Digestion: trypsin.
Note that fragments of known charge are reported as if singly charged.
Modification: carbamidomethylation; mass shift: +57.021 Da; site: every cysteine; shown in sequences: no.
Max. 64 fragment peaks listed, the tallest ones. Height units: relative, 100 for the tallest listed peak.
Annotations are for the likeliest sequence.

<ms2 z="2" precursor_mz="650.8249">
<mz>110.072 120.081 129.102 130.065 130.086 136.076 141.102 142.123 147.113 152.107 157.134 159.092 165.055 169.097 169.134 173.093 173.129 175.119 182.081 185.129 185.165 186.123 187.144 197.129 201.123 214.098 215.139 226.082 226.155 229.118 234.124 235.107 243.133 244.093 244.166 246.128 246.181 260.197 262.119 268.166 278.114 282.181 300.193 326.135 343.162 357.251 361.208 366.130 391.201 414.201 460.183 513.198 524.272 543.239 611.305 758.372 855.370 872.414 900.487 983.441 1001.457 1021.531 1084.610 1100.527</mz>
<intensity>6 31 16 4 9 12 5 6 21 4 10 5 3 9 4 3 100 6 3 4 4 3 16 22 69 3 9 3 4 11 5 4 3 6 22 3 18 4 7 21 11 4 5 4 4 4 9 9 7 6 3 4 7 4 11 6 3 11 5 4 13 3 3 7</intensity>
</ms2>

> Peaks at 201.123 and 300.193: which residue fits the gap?
The difference is 99.070, which corresponds to valine (V), residue mass 99.068.

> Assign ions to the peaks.
147.11 y1 | 246.18 y2 | 361.21 y3 | 524.27 y4 | 611.31 y5 | 758.37 y6 | 872.41 y7 | 1001.46 y8 | 1100.53 y9 | 201.12 b2 | 300.19 b3 | 129.10 y1-H2O | 130.09 y1-NH3 | 983.44 y8-H2O | 282.18 b3-H2O | 173.13 a2 | 226.08 internal EN-H2O | 229.12 internal VE | 234.12 internal NF-CO | 235.11 internal FS | 244.09 internal EN | 262.12 internal NF | 343.16 internal VEN | 366.13 internal SYD | 513.20 internal FSYD | 120.08 imm F | 136.08 imm Y

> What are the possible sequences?
SLVENFSYDVK, almost certain